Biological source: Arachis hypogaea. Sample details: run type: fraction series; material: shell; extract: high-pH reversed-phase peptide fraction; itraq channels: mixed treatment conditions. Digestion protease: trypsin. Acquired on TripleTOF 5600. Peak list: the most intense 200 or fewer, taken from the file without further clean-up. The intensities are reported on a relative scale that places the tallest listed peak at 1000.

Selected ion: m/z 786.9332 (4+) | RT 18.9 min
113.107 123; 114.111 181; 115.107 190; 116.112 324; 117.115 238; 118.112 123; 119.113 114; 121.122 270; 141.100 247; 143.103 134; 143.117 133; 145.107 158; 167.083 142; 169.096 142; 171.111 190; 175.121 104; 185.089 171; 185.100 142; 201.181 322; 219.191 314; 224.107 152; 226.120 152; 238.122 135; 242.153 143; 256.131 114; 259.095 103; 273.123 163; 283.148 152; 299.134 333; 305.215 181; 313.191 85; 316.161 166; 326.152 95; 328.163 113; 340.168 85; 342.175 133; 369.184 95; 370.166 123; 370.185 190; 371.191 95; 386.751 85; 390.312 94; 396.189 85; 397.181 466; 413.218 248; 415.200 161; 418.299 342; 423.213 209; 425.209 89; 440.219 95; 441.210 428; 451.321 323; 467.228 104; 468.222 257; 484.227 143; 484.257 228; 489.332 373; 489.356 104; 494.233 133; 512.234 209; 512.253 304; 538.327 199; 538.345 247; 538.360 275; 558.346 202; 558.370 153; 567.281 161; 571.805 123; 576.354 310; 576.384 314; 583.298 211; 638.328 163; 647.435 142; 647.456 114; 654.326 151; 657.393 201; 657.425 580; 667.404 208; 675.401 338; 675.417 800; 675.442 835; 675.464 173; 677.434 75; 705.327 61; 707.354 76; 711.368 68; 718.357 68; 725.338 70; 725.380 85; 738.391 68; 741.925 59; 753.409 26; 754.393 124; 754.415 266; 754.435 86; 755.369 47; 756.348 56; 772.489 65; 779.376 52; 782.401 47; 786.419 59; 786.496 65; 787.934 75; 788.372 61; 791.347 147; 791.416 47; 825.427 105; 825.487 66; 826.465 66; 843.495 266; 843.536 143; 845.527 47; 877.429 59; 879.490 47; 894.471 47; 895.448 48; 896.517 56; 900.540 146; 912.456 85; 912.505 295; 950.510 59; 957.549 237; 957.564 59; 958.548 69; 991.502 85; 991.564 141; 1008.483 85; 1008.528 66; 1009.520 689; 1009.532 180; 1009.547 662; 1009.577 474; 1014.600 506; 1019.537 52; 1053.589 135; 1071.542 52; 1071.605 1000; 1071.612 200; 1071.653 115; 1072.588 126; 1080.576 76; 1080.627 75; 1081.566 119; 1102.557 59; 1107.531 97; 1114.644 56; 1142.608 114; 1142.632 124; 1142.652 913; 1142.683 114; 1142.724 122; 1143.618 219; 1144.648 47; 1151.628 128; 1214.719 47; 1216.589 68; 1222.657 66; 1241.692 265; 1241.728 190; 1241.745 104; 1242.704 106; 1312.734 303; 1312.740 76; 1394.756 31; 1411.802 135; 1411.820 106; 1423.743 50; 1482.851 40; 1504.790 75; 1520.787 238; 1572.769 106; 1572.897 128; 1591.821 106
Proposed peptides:
1. (+304.21)-SEAINLDPSNPLLYADRAQAHIK(+304.21) (0.25)
2. (+304.21)-PFTGM(+15.99)TISLMGRLSRTHHYWK(+304.21) with an M+1 precursor (0.05)
Peaks accounted for for the leading candidate: 116.112 reporter ion | 451.321 y1 | 1312.734 y21^2 | 121.122 reporter ion | 843.495 y12-17^2 | 117.115 reporter ion | 957.549 y14^2 | 657.393 y9^2 | 115.107 reporter ion | 114.111 reporter ion | 305.215 whole tag | 900.540 y13^2 | 1572.897 y11-17 | 113.107 reporter ion | 118.112 reporter ion | 119.113 reporter ion | 386.751 y4^2 | 1222.657 b20^2 | 772.489 y4